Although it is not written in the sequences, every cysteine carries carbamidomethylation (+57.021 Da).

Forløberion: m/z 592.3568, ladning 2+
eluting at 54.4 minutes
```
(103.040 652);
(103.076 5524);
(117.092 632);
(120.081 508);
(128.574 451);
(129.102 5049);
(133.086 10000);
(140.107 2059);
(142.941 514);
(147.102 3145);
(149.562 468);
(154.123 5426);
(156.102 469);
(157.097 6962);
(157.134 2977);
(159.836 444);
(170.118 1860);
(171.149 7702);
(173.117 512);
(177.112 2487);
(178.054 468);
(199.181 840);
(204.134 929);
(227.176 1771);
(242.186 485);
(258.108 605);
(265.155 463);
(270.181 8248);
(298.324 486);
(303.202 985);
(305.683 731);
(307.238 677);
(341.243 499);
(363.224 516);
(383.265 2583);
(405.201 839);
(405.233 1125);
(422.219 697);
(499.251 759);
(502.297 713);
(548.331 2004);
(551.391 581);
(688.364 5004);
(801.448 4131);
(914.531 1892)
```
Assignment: [+43.0058]-ILLLGEAQVGK - strong, 85%
Modified residues: carbamylation on the N-terminus | Intensity explained: 39% | Backbone bonds with an ion: 7 of 10 | Protein: Mitochondrial Rho GTPase 2 (Rhot2, Q8JZN7) | Residues: 7-17 | Neutral mass: 1182.699 Da | Order not fixed by the main ion series: G5-E6, A7-Q8, G10-K11
Explained peaks:
a1 129.102
b1 157.097
y2 204.134
a2 242.186
GEA internal 258.108
b2 270.181
y3 303.202
b3 383.265
y5 502.297
y7 688.364
y8 801.448
y9 914.531

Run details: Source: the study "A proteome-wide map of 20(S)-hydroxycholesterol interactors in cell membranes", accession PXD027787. The sample analysed here came from Mus musculus. A biotinylated, photoreactive chemoproteomics probe mimicking the osteogenic oxysterol 20(S)-hydroxycholesterol was used to map its protein interactors in membranes of living mouse fibroblasts. Probe pulldowns with competition by 20(S)-hydroxycholesterol and related sterols were quantified by TMT multiplexing or label-free analysis. The sample: strain: NIH3T3; material: cell lysate; extract: biotinylated 20(S)-hydroxycholesterol probe pulldown. Digest: trypsin. Fragmentation by HCD.